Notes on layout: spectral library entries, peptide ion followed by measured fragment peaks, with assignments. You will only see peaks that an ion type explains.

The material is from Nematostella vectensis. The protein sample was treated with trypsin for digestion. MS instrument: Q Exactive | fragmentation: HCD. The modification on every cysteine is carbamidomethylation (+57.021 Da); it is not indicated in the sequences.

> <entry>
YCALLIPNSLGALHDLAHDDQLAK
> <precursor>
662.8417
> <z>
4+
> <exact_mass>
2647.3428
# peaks
201.12:27 (y2-NH3)
281.12:23 (internal PNS-H2O)
298.21:60 (internal ALL)
299.13:32 (internal PNS)
324.10:38 (b2)
345.16:35 (internal CAL)
395.14:54 (b3)
508.22:42 (b4)
593.31:29 (a5)
621.31:56 (b5)
631.81:26 (y11²⁺)
638.99:73 (y18³⁺)
734.38:23 (b6)
752.38:89 (y14²⁺)
808.91:19 (y15²⁺)
852.44:77 (y16²⁺)
897.43:21 (y8)
909.46:57 (y17²⁺)
957.98:100 (y18²⁺)
980.50:23 (b18²⁺)
1014.51:18 (b9-H2O)
1125.55:28 (y10)
1154.61:38 (y22-NH3²⁺)
1262.59:19 (y11)
END
Match confidence: 99%

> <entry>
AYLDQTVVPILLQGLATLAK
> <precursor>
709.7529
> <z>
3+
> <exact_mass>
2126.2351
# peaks
147.11:8 (y1)
171.11:7 (internal GL)
183.15:37 (internal PI-CO)
199.18:10 (internal IL-CO)
201.12:8 (y2-NH3)
207.11:39 (a2)
211.14:30 (internal PI)
218.15:10 (y2)
227.18:7 (internal IL)
235.11:44 (b2)
242.15:23 (internal LQ)
244.09:13 (internal DQ)
313.23:9 (y3-H2O)
324.23:36 (internal PIL)
331.23:10 (y3)
348.19:9 (b3)
392.24:24 (y8-H2O²⁺)
432.28:24 (y4)
503.32:25 (y5)
562.36:7 (y11-NH3²⁺)
616.40:8 (y6)
619.40:8 (y12²⁺)
619.90:8 (y12²⁺ M+1)
673.42:100 (y7)
773.38:14 (b7-H2O)
784.45:46 (y8-NH3)
791.39:24 (b7)
801.48:52 (y8)
872.45:11 (b8-H2O)
890.46:35 (b8)
914.56:51 (y9)
1027.64:21 (y10)
1237.78:33 (y12)
END
Match confidence: 99%